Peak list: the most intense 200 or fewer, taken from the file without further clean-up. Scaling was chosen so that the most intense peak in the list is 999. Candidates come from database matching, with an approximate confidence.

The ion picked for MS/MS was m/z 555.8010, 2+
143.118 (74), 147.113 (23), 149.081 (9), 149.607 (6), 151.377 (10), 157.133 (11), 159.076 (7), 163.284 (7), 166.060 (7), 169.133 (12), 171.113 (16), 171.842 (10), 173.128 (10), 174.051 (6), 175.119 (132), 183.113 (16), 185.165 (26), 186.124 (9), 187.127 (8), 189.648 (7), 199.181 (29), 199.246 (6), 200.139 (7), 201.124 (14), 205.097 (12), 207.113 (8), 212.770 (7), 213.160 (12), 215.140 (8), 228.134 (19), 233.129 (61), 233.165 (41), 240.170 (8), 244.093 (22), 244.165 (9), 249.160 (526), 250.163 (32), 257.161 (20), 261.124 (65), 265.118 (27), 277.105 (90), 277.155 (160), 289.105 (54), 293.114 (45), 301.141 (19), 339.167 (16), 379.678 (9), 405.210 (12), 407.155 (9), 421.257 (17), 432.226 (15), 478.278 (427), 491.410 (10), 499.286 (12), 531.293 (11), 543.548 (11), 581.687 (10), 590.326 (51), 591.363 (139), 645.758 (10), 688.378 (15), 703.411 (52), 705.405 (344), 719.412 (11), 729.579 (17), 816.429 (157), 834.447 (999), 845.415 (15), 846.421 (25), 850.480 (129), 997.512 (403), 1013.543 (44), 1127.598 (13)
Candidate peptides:
#1 LYENLGFVR, 99%
PTMs: none | Formula: C52H79N13O14 | Theoretical neutral mass: 1109.5869 Da | Backbone bonds with an ion: 7 of 8 | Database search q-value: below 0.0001 | Protein match: N-alpha-acetyltransferase 30 (Naa30, Q8CES0) | Protein positions: 334-342
Interpreted peaks: y1+ at 175.119, y3+ at 421.257, y4+ at 478.278, y5+ at 591.363, y6+ at 705.405, y7+ at 834.447, y8+ at 997.512, b2+ at 277.155, y2-NH3+ at 257.161, y6-NH3+ at 688.378, a2+ at 249.160, int(LG-CO) at 143.118, int(LG) at 171.113, int(NL-CO) at 200.139, int(GF) at 205.097, int(NL) at 228.134, int(EN) at 244.093, int(YE-CO) at 265.118, int(YE) at 293.114, int(YEN) at 407.155, int(NLGF) at 432.226, a2+ isotope at 250.163

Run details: Material from Mus musculus was analysed. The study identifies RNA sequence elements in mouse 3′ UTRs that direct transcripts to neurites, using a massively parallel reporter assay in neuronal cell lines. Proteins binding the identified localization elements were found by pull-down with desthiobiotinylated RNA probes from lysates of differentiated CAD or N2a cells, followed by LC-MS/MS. Sample details: material: RNA pull-down eluate from differentiated neuronal cell lysate; extract: desthiobiotinylated RNA affinity purification. Protein cleavage by trypsin. The measurements were made on Q Exactive HF. The peak lists were processed by MaxQuant, which moves fragments of known charge to their 1+ m/z.